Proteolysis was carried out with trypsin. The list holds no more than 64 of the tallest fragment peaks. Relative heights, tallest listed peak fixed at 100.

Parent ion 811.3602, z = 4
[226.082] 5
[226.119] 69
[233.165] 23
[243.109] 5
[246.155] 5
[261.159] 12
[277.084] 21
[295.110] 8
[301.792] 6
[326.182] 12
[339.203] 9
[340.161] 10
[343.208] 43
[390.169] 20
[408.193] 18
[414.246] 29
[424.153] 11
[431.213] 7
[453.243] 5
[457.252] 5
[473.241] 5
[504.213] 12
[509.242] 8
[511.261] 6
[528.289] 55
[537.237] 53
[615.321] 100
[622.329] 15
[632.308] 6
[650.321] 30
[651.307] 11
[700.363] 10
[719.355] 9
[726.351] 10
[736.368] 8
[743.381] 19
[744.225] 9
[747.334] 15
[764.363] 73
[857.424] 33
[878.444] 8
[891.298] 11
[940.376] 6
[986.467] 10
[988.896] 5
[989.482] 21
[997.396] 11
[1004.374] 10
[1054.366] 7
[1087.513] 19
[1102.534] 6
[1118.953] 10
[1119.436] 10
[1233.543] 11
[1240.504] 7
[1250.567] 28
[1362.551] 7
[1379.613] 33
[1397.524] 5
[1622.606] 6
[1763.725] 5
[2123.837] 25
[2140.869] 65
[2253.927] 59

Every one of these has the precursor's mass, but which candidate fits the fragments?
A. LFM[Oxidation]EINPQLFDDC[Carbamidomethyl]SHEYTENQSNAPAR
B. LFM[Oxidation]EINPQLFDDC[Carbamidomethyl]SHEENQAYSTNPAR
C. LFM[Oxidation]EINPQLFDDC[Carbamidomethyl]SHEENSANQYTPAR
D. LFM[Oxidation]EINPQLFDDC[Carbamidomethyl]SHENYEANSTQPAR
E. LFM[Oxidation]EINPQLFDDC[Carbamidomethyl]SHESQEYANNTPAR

The answer is A, LFM[Oxidation]EINPQLFDDC[Carbamidomethyl]SHEYTENQSNAPAR. Tally of matched b and y ions: 21 for A, 15 for B, 14 for C, 14 for D and 15 for E.

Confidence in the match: very high, 99%
Explained peaks: 226.119 is int. PQ, 233.165 is a2, 243.109 is int. NQ, 246.155 is y2, 261.159 is b2, 277.084 is int. M[Oxidation]E, 295.110 is int. FM[Oxidation], 326.182 is y3-NH3, 339.203 is int. PQL, 340.161 is int. NPQ, 343.208 is y3, 390.169 is int. M[Oxidation]EI, 408.193 is b3, 414.246 is y4, 424.153 is int. FM[Oxidation]E, 453.243 is int. INPQ, 473.241 is b4-CH4SO, 504.213 is int. M[Oxidation]EIN, 509.242 is a4, 511.261 is y5-NH3, 528.289 is y5, 537.237 is b4, 615.321 is y6, 622.329 is a5, 632.308 is b5-H2O, 650.321 is b5, 700.363 is b6-CH4SO, 726.351 is y7-NH3, 736.368 is a6, 743.381 is y7, 747.334 is b6-NH3, 764.363 is b6, 857.424 is y8, 986.467 is y9, 988.896 is y17-NH3 2+, 989.482 is b8, 997.396 is y17 2+, 1087.513 is y10, 1118.953 is y19-NH3 2+, 1233.543 is y11-NH3, 1250.567 is y11, 1379.613 is y12, 1763.725 is y15, 2123.837 is y18-NH3, 2140.869 is y18, 2253.927 is y19